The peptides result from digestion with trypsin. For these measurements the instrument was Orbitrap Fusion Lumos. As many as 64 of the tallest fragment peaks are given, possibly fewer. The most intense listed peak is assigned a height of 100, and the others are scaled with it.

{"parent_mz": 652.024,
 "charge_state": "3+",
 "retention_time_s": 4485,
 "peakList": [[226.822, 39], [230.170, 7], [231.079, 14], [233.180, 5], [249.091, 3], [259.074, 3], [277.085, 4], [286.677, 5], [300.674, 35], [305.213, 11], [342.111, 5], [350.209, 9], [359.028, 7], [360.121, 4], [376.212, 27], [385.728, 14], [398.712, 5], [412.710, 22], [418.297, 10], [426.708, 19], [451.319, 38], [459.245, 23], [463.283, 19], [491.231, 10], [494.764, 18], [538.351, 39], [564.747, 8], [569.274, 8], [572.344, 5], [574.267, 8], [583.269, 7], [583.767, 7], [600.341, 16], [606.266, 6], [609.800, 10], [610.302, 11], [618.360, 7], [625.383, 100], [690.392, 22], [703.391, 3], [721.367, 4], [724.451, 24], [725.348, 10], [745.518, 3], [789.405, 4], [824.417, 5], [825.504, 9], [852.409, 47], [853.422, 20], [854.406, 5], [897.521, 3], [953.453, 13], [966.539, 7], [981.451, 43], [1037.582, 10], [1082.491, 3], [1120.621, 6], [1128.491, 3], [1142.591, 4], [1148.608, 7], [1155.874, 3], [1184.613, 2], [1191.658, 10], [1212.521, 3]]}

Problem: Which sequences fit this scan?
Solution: (+304.21)-SAHVAM(+15.99)ALYPLSAFR (prob. 0.99)

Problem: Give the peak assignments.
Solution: 300.674: b3++; 305.213: intact tag; 350.209: b4++; 385.728: b5++; 459.245: b6++; 463.283: b2; 494.764: b7++; 572.344: a3; 600.341: b3; 690.392: y6; 966.539: y8; 1037.582: y9; 1120.621: y10-CH4SO; 1184.613: y10; 1191.658: y11-CH4SO

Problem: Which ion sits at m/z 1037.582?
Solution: The ion y9 accounts for m/z 1037.582: the last 9 residues (ALYPLSAFR), charge 1+.